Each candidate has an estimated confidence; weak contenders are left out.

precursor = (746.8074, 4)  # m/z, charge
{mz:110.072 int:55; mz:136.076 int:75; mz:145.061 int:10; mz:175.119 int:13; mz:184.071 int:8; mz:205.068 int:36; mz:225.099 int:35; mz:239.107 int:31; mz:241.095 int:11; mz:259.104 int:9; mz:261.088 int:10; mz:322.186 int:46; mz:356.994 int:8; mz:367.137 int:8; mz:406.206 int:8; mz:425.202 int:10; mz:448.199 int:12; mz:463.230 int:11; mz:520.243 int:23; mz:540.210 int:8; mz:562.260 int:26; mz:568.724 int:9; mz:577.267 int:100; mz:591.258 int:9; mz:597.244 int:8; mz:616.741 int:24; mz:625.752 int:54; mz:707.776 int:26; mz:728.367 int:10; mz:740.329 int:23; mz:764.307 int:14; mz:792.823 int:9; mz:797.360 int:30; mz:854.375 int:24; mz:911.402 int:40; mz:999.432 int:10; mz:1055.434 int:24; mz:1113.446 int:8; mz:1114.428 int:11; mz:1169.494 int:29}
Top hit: HSGGSGGGHSGGSGGNYGGGSGSGGGSGGGYGGGSGSR, probability 0.90
Mods: none | Elemental formula: C113H166N46O51 | Calculated monoisotopic mass: 2983.1810 Da | Precursor error: +6.5 ppm | Cleavages seen: 18 of 37 | Protein: Keratin, type I cytoskeletal 9 (KRT9, P35527) | Species: Homo sapiens | Residues whose order the peaks leave open: H1-S2, G3-G7, H9-G15, Y17-G19, S21-S23, G26-S27, S35-S37
Assignments: 110.072 immonium H, 136.076 immonium Y, 145.061 internal-SG, 175.119 y1, 225.099 b2, 259.104 internal-GGSG, 406.206 y4, 463.230 y5, 520.243 y6, 540.210 b7, 568.724 b15^2, 577.267 y7, 597.244 b8, 616.741 b16-18^2, 625.752 b16^2, 740.329 y8, 764.307 b19^2, 792.823 b20^2, 797.360 y9, 854.375 y10, 911.402 y11, 1055.434 y13, 1114.428 b30-17^2, 1169.494 y15

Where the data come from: The sample analysed here came from Homo sapiens. Conditions of this sample: material: breast tumour tissue (FFPE) spiked with super-SILAC mix. Peptide fragmentation: HCD.